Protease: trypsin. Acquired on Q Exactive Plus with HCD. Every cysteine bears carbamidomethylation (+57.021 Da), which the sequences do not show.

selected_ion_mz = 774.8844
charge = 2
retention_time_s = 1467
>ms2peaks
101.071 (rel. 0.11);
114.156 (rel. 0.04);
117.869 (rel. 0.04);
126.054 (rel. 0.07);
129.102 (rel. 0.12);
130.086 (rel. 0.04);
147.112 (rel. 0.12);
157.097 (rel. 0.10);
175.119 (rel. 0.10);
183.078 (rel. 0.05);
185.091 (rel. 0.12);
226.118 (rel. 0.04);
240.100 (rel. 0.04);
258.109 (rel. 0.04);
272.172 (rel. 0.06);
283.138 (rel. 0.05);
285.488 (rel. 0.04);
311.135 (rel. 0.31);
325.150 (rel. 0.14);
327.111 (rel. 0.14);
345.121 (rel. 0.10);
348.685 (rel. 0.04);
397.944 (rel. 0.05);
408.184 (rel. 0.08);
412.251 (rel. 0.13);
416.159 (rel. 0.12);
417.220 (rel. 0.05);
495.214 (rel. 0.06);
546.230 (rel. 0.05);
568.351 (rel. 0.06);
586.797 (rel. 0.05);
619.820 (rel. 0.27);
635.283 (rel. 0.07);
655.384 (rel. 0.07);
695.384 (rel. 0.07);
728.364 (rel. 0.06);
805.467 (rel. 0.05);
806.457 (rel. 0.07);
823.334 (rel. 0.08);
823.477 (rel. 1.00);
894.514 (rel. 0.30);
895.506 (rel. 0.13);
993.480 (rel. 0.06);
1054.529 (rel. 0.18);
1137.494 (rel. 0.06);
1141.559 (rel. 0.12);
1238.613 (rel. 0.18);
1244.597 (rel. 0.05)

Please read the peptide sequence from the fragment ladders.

The precursor ion (m/z 774.8844, charge 2+) has a neutral mass of 1547.754 Da.

Stepping through the y ions from the C-terminus, beginning from water plus a proton (19.018):
y1 147.112: +128.094 = K
y ion 412.251: +265.139 = possibly H + K (order not shown)
y ion 568.351: +156.100 = R
y ion 655.384: +87.033 = S
y ion 823.477: +168.093 = possibly A + P (order not shown)
y ion 894.514: +71.037 = A
y ion 1054.529: +160.015 = C(+57.02)
y ion 1141.559: +87.030 = S
y ion 1238.613: +97.054 = P
Mass difference, last y ion to MH+: 310.15 = possibly F + Y (order not shown)

Stepping through the b ions from the N-terminus, beginning from a proton (1.007):
b ion 183.078: +182.071 = a gap that this step does not resolve
b ion 311.135: +128.057 = Q
b ion 408.184: +97.049 = P
b ion 495.214: +87.030 = S
b ion 823.334: +328.120 = a gap that this step does not resolve
b ion 1137.494: +314.160 = possibly K + W (order not shown)

From b 823.334, y 823.477 and the neutral mass: 97.04 = P
From b 823.334, y 655.384 and the neutral mass: 71.05 = A

Putting the steps together: <gap 182.071>QPSCAPASR<gap 265.139>K. This is not a full sequence.

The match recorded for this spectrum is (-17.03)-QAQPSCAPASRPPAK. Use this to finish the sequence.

(-17.03)-QA weighs 182.069, for the gap of 182.071.
PPA weighs 265.143, for the gap of 265.139.
The whole peptide comes to 1547.751 Da, against 1547.754 measured.

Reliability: almost certain, 99%
Fragment ions:
Imm-Q: 101.071
y1-H2O: 129.102
y1-NH3: 130.086
y1: 147.112
int(PS-CO): 157.097
b2: 183.078
int(PS): 185.091
int(QP): 226.118
a3: 283.138
b3: 311.135
int(PSC-H2O): 327.111
int(PSC): 345.121
b4: 408.184
y4: 412.251
int(PSCA): 416.159
b5: 495.214
y5: 568.351
y12^2: 619.820
y6: 655.384
y8-H2O: 805.467
y8-NH3: 806.457
b8: 823.334
y8: 823.477
y9: 894.514
y10: 1054.529
b11: 1137.494
y11: 1141.559
y12: 1238.613